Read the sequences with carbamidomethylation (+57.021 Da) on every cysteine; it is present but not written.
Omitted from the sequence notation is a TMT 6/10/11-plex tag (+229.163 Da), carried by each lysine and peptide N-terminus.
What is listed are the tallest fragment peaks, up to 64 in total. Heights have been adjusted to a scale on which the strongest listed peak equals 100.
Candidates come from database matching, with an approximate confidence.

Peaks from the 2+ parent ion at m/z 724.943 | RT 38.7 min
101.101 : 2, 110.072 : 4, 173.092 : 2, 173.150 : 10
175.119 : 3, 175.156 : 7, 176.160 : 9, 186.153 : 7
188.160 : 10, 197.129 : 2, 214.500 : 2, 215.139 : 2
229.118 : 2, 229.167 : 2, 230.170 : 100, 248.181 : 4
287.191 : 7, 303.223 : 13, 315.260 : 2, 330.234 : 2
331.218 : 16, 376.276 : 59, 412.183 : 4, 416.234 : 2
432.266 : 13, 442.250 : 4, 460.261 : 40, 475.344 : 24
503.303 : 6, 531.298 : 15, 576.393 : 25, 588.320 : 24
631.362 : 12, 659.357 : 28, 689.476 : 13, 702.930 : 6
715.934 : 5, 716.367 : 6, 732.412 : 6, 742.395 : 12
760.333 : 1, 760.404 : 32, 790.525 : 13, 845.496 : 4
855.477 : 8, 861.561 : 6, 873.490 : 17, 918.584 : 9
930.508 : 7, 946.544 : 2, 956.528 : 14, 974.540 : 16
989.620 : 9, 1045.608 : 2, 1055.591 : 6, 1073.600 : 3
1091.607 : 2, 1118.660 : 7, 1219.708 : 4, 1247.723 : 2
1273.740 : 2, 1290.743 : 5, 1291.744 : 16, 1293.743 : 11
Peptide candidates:
1. TEAGATLTVK (99%)
Modified residues: only the fixed ones; Molecular formula: C58[13C]8H115N13[15N]2O20; Matched intensity: 80%; Protein match: Myosin-2 (Myh2, G3UW82); Position in protein: 64-73; Observed mass: 1447.871 Da; Residues whose order the peaks leave open: none
Interpreted peaks: 376.276 y1 | 475.344 y2 | 576.393 y3 | 689.476 y4 | 790.525 y5 | 861.561 y6 | 918.584 y7 | 989.620 y8 | 1118.660 y9 | 331.218 b1 | 460.261 b2 | 531.298 b3 | 588.320 b4 | 659.357 b5 | 760.404 b6 | 873.490 b7 | 974.540 b8 | 1073.600 b9 | 442.250 b2-H2O | 742.395 b6-H2O | 855.477 b7-H2O | 956.528 b8-H2O | 1055.591 b9-H2O | 303.223 a1 | 432.266 a2 | 503.303 a3 | 631.362 a5 | 732.412 a6 | 845.496 a7 | 946.544 a8 | 1045.608 a9 | 715.934 p-H2O 2+ | 173.092 AT internal | 197.129 TL-H2O internal | 215.139 TL internal | 230.170 cleaved tag

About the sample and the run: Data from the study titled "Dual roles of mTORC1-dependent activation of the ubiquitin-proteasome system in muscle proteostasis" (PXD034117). Derived from Mus musculus. Conditions of this sample: material: skeletal muscle. The proteins underwent trypsin digestion. The instrument used was Q Exactive HF.